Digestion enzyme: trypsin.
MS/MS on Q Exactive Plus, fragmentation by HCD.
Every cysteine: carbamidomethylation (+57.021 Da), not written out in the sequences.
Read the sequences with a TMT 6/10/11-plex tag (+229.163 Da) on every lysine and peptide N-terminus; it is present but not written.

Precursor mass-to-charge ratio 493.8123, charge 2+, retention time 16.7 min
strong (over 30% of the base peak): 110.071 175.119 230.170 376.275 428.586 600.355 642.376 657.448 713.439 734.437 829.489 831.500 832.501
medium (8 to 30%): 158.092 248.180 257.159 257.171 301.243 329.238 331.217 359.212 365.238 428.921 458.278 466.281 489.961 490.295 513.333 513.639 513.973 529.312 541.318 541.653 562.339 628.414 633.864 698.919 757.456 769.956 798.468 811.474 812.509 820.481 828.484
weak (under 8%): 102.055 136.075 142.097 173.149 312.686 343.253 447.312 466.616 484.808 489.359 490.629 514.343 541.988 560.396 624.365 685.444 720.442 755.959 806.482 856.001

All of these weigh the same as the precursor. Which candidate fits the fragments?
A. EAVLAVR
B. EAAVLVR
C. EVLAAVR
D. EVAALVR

Choice D, EVAALVR.

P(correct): 99%
Fragment ions:
102.06	imm. E
158.09	y1-NH3+
175.12	y1+
230.17	intact tag
257.16	y2-NH3+
331.22	a1+
359.21	b1+
458.28	b2+
484.81	precursor-H2O++
529.31	b3+
600.36	b4+
628.41	y6+
685.44	a5+
713.44	b5+
812.51	b6+